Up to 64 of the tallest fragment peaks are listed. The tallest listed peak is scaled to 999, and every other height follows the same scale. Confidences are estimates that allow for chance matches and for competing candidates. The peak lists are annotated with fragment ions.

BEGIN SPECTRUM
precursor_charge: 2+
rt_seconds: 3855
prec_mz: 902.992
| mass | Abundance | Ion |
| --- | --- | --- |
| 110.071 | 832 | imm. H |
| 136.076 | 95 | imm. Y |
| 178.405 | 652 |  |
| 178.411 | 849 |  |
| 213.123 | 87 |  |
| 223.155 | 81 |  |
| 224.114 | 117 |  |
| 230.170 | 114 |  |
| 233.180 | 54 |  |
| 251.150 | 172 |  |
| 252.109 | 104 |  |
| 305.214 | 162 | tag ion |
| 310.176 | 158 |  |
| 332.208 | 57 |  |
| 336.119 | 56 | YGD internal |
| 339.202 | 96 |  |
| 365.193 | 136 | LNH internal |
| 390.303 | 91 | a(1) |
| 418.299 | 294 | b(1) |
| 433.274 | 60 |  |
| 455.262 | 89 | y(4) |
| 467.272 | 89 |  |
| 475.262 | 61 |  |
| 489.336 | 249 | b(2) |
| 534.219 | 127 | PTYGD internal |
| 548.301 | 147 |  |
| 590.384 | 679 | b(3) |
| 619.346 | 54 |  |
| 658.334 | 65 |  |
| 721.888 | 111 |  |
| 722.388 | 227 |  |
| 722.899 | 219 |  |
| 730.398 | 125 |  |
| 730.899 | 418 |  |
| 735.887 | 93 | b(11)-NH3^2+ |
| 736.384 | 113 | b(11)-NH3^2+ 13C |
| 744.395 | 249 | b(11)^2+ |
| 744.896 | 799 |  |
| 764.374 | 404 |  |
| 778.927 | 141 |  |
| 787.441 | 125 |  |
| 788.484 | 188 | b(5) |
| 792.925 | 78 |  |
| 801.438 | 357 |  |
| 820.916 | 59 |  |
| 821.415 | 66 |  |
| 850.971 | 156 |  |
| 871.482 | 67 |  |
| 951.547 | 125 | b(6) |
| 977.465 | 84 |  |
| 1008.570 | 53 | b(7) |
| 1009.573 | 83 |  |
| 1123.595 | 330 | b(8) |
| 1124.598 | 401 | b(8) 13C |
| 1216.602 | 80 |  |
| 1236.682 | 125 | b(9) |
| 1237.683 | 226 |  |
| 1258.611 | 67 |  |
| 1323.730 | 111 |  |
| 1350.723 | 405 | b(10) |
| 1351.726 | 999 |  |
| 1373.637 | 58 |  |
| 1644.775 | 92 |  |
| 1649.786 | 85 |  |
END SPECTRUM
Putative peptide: (tmtpro)-LATPTYGDLNHLVS (confidence 0.99)
Mods: a TMTpro tag on the N-terminus | Formula: C75[13C]7H130N18[15N]2O25 | Calculated mass: 1803.9692 Da | Matched intensity: 37% | Backbone bonds with an ion: 10 of 13 | Organism: Homo sapiens | Measured neutral mass: 1803.969 Da | Cleavage: one end was not made by the enzyme | Residues whose order the peaks leave open: P4-T5, L12-S14

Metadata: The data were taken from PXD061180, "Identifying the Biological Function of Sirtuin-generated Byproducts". Biological source: Homo sapiens. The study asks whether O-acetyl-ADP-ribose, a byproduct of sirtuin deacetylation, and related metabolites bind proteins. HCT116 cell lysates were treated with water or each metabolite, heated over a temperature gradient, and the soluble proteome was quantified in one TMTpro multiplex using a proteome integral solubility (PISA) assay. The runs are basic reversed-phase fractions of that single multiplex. Sample details: strain: HCT116; material: cell lysate; extract: soluble fraction after 48-58 °C heat gradient; multiplexed treatments: water control, O-acetyl-ADP-ribose, ADP-ribose, nicotinamide, NAD, AMP (1 mM each). The enzyme used for digestion was trypsin. Instrument: Orbitrap Fusion Lumos, HCD.